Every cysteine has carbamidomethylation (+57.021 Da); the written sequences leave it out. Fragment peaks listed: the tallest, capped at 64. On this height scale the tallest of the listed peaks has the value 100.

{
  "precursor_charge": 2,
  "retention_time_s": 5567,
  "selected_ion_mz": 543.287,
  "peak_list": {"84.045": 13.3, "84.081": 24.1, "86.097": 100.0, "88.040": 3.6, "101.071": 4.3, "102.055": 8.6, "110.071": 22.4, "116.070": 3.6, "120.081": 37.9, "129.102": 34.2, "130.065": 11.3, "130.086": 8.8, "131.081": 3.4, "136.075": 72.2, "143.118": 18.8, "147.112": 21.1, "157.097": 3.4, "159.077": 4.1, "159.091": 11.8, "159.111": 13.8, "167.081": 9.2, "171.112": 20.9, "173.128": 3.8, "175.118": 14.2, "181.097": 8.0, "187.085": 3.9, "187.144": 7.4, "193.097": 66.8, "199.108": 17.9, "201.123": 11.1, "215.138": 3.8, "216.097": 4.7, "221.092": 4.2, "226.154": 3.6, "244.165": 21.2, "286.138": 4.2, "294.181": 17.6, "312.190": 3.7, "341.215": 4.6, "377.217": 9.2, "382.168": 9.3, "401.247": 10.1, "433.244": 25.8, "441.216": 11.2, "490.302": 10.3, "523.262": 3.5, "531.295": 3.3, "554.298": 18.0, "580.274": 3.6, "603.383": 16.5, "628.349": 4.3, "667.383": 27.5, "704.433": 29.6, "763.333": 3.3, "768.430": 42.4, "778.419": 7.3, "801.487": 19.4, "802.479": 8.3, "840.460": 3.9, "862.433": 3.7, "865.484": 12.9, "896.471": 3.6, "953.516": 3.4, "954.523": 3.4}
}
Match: GYPTLLM(ox)FK
Chance of being right: 99%
Modified residues: oxidation on M7 | Theoretical neutral mass: 1084.5627 Da | Matched intensity: 72% | Backbone bonds with an ion: 7 of 8 | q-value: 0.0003 | Observed mass: 1084.559 Da
Peak labels:
  84.08 imm(K-NH3)
  86.10 imm(L/I)
  120.08 imm(F)
  129.10 y1-H2O
  130.09 y1-NH3
  136.08 imm(Y)
  147.11 y1
  171.11 internal-PT-CO
  181.10 internal-PT-H2O
  187.14 internal-TL-CO
  193.10 a2
  199.11 internal-PT
  215.14 internal-TL
  221.09 b2
  294.18 y2
  312.19 internal-PTL
  377.22 y3-CH4SO
  401.25 y7-CH4SO++
  433.24 y7++
  441.22 y3
  490.30 y4-CH4SO
  554.30 y4
  603.38 y5-CH4SO
  667.38 y5
  704.43 y6-CH4SO
  768.43 y6
  801.49 y7-CH4SO
  865.48 y7

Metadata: Source species: Mytilus edulis. Sample details: material: digestive gland mitochondria; extract: phosphoprotein enrichment; treatment: normoxic control. The proteins underwent trypsin digestion. Instrument | Q Exactive.